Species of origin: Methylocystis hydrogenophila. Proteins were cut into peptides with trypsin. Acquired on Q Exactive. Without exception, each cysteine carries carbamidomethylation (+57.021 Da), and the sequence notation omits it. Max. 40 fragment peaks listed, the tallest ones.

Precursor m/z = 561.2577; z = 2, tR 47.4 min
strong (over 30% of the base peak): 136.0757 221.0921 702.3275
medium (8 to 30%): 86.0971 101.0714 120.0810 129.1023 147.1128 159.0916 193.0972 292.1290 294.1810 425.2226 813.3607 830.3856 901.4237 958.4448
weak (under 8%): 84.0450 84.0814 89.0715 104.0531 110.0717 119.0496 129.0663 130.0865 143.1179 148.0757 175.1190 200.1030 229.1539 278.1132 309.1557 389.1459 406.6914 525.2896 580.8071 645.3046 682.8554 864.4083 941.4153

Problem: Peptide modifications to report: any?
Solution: No.

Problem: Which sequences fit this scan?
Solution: YGAQGGYMFK - 0.99

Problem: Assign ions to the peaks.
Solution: immonium Q-NH3 = 84.0450, immonium K-NH3 = 84.0814, immonium Q = 101.0714, immonium M = 104.0531, immonium F = 120.0810, int GA = 129.0663, y1-H2O = 129.1023, y1-NH3 = 130.0865, immonium Y = 136.0757, y1 = 147.1128, a2 = 193.0972, int AQ = 200.1030, b2 = 221.0921, int GGY = 278.1132, b3 = 292.1290, y2 = 294.1810, y3 = 425.2226, y5 = 645.3046, y6 = 702.3275, y7-NH3 = 813.3607, y7 = 830.3856, y8 = 901.4237, y9-NH3 = 941.4153, y9 = 958.4448